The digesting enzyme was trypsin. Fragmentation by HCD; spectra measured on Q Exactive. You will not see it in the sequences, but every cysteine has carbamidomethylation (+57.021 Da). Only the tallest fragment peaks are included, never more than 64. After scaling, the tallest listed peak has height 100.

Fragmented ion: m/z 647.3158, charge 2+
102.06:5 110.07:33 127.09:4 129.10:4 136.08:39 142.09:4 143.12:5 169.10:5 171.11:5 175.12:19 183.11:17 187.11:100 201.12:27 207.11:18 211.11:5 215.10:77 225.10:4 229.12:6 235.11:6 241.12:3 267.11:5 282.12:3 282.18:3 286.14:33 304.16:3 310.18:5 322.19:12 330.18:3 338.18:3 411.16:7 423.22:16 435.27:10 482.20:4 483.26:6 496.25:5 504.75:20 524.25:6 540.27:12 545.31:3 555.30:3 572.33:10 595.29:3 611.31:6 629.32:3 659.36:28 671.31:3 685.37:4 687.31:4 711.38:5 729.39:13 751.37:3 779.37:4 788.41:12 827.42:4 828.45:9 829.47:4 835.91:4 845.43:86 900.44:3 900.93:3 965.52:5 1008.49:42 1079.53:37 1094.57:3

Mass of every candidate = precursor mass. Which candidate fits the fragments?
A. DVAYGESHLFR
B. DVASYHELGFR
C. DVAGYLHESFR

A

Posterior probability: 99%
Peak labels: 187.11 (a2+); 845.43 (y7+); 215.10 (b2+); 1008.49 (y8+); 136.08 (immonium Y); 1079.53 (y9+); 286.14 (b3+); 110.07 (immonium H); 659.36 (y5+); 504.75 (y8++); 175.12 (y1+); 207.11 (int. AY-CO); 423.22 (y7++); 540.27 (y9++); 322.19 (y2+); 788.41 (y6+); 572.33 (y4+); 435.27 (y3+); 411.16 (int. GESH); 235.11 (int. AY); 102.06 (immonium E); 143.12 (int. VA-CO); 171.11 (int. VA); 225.10 (int. SH); 827.42 (y7-H2O+); 330.18 (y5++); 338.18 (int. SHL); 555.30 (y4-NH3+)